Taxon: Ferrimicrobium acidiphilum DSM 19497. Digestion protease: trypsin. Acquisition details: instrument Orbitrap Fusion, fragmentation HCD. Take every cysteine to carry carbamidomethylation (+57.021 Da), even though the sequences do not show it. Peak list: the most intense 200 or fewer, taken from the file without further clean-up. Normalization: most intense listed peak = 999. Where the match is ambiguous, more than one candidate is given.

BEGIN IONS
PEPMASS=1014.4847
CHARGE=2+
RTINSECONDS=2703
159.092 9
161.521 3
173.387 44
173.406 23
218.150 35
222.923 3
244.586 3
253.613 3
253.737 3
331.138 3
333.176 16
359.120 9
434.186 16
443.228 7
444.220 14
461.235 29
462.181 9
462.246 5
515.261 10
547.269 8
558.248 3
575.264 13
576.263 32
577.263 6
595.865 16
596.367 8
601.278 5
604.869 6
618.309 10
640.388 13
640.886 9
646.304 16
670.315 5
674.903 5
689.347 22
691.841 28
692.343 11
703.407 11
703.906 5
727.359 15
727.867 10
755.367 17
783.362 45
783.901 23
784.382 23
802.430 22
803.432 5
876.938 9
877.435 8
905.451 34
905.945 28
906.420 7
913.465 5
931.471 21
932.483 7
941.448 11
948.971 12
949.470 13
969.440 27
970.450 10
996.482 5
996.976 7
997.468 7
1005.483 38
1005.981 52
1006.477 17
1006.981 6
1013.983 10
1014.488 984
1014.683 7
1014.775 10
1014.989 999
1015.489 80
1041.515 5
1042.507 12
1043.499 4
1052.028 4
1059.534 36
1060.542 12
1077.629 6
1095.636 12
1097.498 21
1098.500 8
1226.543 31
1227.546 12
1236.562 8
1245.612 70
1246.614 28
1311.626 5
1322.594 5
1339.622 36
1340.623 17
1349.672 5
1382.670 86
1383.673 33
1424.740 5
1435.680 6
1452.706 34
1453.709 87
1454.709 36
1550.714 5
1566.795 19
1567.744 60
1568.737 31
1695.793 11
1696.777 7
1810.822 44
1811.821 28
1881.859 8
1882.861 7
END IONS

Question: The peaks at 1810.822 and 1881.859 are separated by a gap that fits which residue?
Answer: Here the gap is 71.037, a match for alanine (A) with its residue mass of 71.037.

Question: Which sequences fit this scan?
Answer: MSGWLAHWQELLDQDAK, 99%

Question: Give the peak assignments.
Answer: 159.092 = immonium W | 218.150 = y2 | 331.138 = internal SGW | 333.176 = y3 | 359.120 = internal DQD | 434.186 = a4 | 443.228 = y4-18 | 461.235 = y4 | 462.181 = b4 | 547.269 = a5 | 558.248 = y5-18 | 575.264 = b5 | 576.263 = y5 | 577.263 = y5+i | 618.309 = a6 | 646.304 = b6 | 670.315 = b11^2 | 689.347 = y6 | 691.841 = y11^2 | 692.343 = y11^2+i | 727.359 = y12^2 | 727.867 = y12^2+i | 755.367 = a7 | 783.362 = b7 | 783.901 = y13^2 | 802.430 = y7 | 803.432 = y7+i | 876.938 = y14^2 | 877.435 = y14^2+i | 905.451 = y15^2 | 905.945 = y15^2+i | 913.465 = y8-18 | 931.471 = y8 | 941.448 = a8 | 948.971 = y16^2 | 949.470 = y16^2+i | 969.440 = b8 | 970.450 = b8+i | 1005.483 = prec-18^2 | 1005.981 = prec-17^2 | 1006.477 = prec-17^2+i | 1006.981 = prec-17^2+2i | 1014.488 = prec^2 | 1014.989 = prec^2+i | 1015.489 = prec^2+2i | 1041.515 = y9-18 | 1042.507 = y9-17 | 1059.534 = y9 | 1060.542 = y9+i | 1097.498 = b9 | 1098.500 = b9+i | 1226.543 = b10 | 1227.546 = b10+i | 1245.612 = y10 | 1246.614 = y10+i | 1311.626 = a11 | 1322.594 = b11-17 | 1339.622 = b11 | 1340.623 = b11+i | 1382.670 = y11 | 1383.673 = y11+i | 1435.680 = b12-17 | 1452.706 = b12 | 1453.709 = y12 | 1454.709 = y12+i | 1550.714 = b13-17 | 1566.795 = y13 | 1567.744 = b13 | 1568.737 = b13+i | 1695.793 = b14 | 1810.822 = b15 | 1811.821 = b15+i | 1881.859 = b16 | 1882.861 = b16+i

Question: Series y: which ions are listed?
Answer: y2, y3, y4, y5, y6, y7, y8, y9, y10, y11, y12, y13, y14, y15 and y16.

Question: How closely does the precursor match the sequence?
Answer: With a calculated m/z of 1014.4858, the error comes to -1.1 ppm.

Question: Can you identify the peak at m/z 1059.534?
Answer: For m/z 1059.534, the assignment is y9: the last 9 residues (QELLDQDAK), charge 1+.